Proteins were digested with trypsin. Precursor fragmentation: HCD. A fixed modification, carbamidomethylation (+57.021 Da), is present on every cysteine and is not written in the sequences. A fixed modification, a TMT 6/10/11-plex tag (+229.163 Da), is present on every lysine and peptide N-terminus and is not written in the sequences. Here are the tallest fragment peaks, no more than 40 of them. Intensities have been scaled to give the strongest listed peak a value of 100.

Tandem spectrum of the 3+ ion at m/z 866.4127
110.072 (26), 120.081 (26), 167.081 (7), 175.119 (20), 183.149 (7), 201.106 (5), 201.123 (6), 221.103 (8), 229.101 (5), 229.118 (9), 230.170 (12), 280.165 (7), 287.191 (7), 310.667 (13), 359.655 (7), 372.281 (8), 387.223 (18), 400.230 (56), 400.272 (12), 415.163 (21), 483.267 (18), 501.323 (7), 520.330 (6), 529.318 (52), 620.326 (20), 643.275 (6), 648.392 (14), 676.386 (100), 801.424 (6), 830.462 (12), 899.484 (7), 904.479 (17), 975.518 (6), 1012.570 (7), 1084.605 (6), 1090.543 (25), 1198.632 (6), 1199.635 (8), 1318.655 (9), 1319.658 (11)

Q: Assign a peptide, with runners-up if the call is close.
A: {"GIEFPMADLDALS(+79.97)PIHT(+79.97)PQR": "almost certain, 99%"}

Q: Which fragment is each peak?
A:
- 676.386: b4
- 400.230: y3
- 529.318: b3
- 120.081: immonium F
- 110.072: immonium H
- 1090.543: b8
- 415.163: int. PMAD
- 175.119: y1
- 620.326: y5-98
- 483.267: y4-98
- 904.479: b6
- 648.392: a4
- 310.667: y5-98(2+)
- 830.462: y7-98
- 230.170: tag ion
- 400.272: b2
- 1319.658: b10 isotope
- 1318.655: b10
- 229.118: int. DL
- 372.281: a2
- 359.655: y5(2+)
- 287.191: b1
- 501.323: a3
- 975.518: b7
- 201.123: int. DL-28
- 643.275: int. PMADLD
- 229.101: int. PM
- 201.106: int. PM-28